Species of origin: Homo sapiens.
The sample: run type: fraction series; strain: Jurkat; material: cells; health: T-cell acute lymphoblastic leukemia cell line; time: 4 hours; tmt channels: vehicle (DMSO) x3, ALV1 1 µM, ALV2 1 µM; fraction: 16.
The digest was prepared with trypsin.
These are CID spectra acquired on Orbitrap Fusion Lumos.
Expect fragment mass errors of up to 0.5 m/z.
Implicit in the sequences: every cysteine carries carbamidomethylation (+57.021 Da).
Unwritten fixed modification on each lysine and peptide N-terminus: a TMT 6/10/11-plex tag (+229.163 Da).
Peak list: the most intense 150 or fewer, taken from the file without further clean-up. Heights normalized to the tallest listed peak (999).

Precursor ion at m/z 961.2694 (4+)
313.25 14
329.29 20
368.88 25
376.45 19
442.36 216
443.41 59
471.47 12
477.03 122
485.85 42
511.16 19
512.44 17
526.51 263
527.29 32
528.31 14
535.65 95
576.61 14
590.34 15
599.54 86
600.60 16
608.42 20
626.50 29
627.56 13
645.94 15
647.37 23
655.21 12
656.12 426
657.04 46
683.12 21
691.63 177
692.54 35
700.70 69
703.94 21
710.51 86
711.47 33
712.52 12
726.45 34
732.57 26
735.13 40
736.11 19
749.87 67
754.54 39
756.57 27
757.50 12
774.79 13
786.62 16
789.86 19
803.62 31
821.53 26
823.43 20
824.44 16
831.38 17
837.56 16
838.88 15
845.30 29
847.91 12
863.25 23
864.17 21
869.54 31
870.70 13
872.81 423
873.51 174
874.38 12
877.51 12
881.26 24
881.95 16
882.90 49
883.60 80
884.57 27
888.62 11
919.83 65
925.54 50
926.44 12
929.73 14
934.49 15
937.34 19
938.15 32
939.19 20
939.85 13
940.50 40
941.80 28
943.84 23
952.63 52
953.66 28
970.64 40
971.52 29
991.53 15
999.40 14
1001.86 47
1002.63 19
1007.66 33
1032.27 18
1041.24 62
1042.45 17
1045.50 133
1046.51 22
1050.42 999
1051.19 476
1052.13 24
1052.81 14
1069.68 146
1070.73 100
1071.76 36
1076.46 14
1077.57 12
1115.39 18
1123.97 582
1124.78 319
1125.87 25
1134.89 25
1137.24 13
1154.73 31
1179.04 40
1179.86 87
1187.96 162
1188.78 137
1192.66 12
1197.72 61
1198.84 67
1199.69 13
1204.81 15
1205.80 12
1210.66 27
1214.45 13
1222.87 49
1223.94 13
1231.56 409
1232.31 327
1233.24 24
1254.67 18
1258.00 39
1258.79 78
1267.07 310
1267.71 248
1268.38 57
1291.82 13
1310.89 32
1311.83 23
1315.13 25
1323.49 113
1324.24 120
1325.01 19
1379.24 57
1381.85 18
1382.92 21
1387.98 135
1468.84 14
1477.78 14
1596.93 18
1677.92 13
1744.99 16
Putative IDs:
  VIPSQESVQLASQFPGAITLTHSGGHFIPAAAPQR, 99%
PTMs: only the fixed ones
Elemental formula: C170[13C]4H274N47[15N]O50
Theoretical neutral mass: 3841.0478 Da
Cleavages seen: 14 of 34
Protein: Esterase OVCA2 (OVCA2, Q8WZ82)
Location: 181-215
Species: Homo sapiens
Annotated peaks: 442.36: b2; 443.41: b2 isotope; 535.65: b8^2+; 599.54: b9^2+; 626.50: b4; 627.56: b4 isotope; 656.12: b10^2+; 691.63: b11^2+; 710.51: y7; 711.47: y7 isotope; 754.54: b5; 872.81: b14^2+ or y17-17^2+; 881.26: y17^2+; 883.60: b6; 884.57: b6 isotope; 1050.42: y21^2+; 1069.68: b8; 1070.73: b8 isotope; 1123.97: y22^2+; 1187.96: y23^2+; 1197.72: b9; 1231.56: y24^2+; 1267.07: y25^2+; 1267.71: b22^2+; 1310.89: b10; 1311.83: b10 isotope; 1323.49: y26^2+